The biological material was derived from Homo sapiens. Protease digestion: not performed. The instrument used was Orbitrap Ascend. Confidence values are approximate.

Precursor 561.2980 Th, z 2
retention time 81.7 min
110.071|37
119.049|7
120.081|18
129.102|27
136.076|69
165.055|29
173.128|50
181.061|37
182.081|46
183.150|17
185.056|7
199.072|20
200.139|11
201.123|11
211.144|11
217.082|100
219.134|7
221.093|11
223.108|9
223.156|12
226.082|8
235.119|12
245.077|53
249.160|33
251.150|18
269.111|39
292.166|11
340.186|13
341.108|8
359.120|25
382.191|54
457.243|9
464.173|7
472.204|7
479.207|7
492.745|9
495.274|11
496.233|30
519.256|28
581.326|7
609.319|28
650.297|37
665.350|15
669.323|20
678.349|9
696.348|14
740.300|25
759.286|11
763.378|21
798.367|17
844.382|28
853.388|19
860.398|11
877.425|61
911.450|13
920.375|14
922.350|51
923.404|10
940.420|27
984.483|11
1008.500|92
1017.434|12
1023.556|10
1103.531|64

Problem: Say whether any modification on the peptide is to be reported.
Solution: The answer is no.

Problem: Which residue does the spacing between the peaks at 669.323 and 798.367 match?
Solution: The separation is 129.044, consistent with glutamate (E) at residue mass 129.043.

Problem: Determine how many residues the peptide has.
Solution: The peptide has 9 residues.

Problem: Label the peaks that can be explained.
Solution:
| m/z | ion |
|---|---|
| 457.243 | y3 |
| 669.323 | y5 |
| 798.367 | y6 |
| 911.450 | y7 |
| 1008.500 | y8 |
| 211.144 | b2 |
| 665.350 | b6 |
| 183.150 | a2 |
| 340.186 | internal PIE |
| 120.081 | imm. F |
| 136.076 | imm. Y |

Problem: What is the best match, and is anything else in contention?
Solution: IPIEPDYKF
Match probability: 0.99
Looks chimeric with: DENLMHISY, 2+, precursor 561.25. Ions: y1 182.081, b2 245.077, y2 269.111, b3 359.120, b4 472.204, y4 519.256, y5 650.297, b6 740.300, y6 763.378, b7 853.388, y7 877.425, b8 940.420